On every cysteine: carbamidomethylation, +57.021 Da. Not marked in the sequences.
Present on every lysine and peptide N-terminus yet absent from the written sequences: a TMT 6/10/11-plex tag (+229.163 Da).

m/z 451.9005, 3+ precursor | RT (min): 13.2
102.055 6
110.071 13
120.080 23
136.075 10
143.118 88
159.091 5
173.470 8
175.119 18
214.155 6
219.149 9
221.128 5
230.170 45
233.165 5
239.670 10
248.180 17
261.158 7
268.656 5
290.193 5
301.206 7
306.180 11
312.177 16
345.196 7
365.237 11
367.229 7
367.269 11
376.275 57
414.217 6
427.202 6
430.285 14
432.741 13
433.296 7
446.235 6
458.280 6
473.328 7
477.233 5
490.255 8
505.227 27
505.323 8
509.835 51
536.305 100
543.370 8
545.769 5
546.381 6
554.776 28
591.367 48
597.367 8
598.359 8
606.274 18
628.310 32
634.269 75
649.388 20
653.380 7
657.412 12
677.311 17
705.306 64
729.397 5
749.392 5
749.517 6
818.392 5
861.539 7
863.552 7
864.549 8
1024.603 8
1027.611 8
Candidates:
1. DCEAICK (confidence 0.99)
Formula: C50[13C]8H98N12[15N]2O18S2
Bonds covered: 6 of 6
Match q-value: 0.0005
Protein: homocitrate synthase (CTHT_0044760, G0S969)
Protein's organism: Chaetomium thermophilum
Peaks accounted for:
y2 536.31
b3 634.27
b4 705.31
y1 376.28
intact tag 230.17
b2 505.23
y3 649.39
a3 606.27
a4 677.31
b1 345.20
imm(E) 102.06
b5 818.39
y2²⁺ 268.66
a2 477.23

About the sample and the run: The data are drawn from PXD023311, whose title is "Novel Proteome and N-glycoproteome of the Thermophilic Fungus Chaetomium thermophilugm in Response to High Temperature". Species sampled: Thermochaetoides thermophila. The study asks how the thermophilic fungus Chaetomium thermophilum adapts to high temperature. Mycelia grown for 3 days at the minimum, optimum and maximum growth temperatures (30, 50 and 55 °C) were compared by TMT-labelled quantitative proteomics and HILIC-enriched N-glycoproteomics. Sample details: strain: CGMCC 3.17990; material: mycelium; medium: CCM medium; time: 3 days growth; temperature: 30, 50 and 55 °C mixed in one TMT set; fraction: 7. Peptides were produced with trypsin as the protease. Spectra were acquired by HCD fragmentation; the instrument was Q Exactive Plus.